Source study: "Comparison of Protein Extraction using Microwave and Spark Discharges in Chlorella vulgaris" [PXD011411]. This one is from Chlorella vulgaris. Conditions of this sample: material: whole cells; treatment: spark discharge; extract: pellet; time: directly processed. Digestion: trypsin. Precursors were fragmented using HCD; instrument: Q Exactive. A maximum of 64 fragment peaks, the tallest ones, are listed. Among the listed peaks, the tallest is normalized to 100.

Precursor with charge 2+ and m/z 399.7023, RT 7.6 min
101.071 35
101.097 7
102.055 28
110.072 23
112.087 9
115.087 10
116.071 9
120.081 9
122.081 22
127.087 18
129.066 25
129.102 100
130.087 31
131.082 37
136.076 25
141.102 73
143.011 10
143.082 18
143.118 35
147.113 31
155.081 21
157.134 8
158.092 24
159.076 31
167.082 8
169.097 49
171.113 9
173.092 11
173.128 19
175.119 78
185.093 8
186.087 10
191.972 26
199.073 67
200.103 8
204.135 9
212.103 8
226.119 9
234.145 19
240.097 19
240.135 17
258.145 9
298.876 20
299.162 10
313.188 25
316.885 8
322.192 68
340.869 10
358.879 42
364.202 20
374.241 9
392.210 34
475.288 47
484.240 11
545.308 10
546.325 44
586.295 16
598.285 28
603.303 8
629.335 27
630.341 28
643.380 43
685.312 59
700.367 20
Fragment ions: y(1)-H2O+ = 129.102, y(1)-NH3+ = 130.087, immonium Y = 136.076, y(1)+ = 147.113, a(2)+ = 173.128, y(2)+ = 234.145, y(4)+ = 484.240, y(5)+ = 598.285, y(6)+ = 685.312
Proposed peptide: ISNSYSK (confidence 90%)
Mods: none
Elemental formula: C34H55N9O13
Error: -2.4 ppm
Intensity explained: 20%
Bond coverage: 5 of 6
Protein match: ATP synthase subunit alpha (atp1, A0A650ANL6)
Residues: 16-22
Protein's organism: Chlorella vulgaris
Order taken from the database: S4-Y5